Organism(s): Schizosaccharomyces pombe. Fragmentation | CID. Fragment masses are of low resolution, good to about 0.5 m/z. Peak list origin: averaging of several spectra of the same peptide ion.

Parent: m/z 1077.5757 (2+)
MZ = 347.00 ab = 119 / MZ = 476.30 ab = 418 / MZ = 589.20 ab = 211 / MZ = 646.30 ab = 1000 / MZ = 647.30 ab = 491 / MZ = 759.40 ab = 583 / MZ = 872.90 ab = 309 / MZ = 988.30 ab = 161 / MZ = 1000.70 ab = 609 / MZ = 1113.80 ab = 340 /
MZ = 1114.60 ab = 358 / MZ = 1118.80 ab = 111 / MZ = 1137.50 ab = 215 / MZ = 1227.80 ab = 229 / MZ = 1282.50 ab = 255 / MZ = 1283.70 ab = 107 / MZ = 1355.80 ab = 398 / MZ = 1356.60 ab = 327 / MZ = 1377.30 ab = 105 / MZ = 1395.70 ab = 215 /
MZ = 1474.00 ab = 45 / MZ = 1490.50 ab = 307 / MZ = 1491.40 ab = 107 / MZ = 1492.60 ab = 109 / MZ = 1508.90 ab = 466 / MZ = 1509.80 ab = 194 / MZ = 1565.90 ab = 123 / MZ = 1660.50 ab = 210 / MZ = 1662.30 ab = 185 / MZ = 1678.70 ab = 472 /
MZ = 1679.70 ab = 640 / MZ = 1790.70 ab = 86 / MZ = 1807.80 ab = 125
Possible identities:
1) TYSNSFVEILQILGIEATR | 99%
Molecular formula: C97H156N24O31
Backbone bonds with an ion: 9 of 18
Protein's organism: Schizosaccharomyces pombe
Order taken from the database: T1-V7, E8-I9, A17-R19
Matched peaks: y3 (347.00), y4 (476.30), y5 (589.20), y6 (646.30), y6 M+1 (647.30), y7 (759.40), y9 (1000.70), y10 (1113.80), b10-NH3 (1137.50), b11 (1282.50), b11 M+1 (1283.70), y12 (1355.80), b12 (1395.70), b13 (1508.90), b13 M+1 (1509.80), b14 (1565.90), b15 (1678.70), b16 (1807.80)